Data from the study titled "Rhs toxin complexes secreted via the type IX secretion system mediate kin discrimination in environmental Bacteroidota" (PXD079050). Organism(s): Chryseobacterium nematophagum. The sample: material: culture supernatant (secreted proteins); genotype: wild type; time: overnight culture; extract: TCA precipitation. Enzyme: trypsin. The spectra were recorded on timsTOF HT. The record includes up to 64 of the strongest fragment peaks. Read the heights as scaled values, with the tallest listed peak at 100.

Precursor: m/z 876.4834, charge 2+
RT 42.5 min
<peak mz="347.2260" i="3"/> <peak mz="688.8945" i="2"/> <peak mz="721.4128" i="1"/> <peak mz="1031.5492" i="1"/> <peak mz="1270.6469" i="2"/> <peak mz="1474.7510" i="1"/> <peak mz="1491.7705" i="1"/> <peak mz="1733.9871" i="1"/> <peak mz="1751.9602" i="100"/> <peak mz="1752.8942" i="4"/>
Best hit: IFDQ(+0.98)SGRLITSSVSLK
Estimated confidence: 55%
Annotation:
347.23: y3 +SLK
721.41: y7
688.89: y13²⁺
1031.55: b9
1474.75: b14-H2O
1751.96: p